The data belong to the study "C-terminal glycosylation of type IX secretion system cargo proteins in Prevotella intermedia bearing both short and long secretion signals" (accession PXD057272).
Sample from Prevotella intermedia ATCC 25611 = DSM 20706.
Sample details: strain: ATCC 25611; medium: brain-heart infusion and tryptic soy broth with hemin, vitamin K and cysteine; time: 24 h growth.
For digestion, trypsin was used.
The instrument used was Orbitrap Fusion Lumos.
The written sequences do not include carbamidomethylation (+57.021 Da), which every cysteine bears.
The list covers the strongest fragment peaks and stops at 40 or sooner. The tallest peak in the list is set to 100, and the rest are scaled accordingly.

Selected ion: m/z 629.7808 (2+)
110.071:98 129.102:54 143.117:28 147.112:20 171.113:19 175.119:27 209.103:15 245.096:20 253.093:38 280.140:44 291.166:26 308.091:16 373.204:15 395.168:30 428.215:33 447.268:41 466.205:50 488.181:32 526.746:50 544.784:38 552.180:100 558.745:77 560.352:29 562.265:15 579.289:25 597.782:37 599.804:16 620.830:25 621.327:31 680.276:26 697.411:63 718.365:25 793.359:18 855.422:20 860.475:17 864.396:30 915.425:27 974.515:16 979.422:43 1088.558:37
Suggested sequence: AAHDAIKPM(ox)CE (confidence 0.95)
Modified residues: oxidation on M9 | Chemical formula: C51H83N15O18S2 | Intensity explained: 57% | From protein: Polyribonucleotide nucleotidyltransferase (pnp, A0A2G9IGZ6) | Species: Prevotella intermedia | Order not shown by the fragments: P8-M9, C10-E11
Assignments: [(552.180, "y4"), (110.071, "immonium H"), (558.745, "y9^2"), (526.746, "y9-CH4SO^2"), (466.205, "b5"), (280.140, "b3"), (979.422, "y8"), (253.093, "internal HD"), (597.782, "precursor-CH4SO^2"), (488.181, "y4-CH4SO"), (395.168, "b4"), (864.396, "y7"), (915.425, "y8-CH4SO"), (680.276, "y5"), (579.289, "b6"), (245.096, "internal PM(ox)"), (793.359, "y6"), (308.091, "y2"), (209.103, "internal AH")]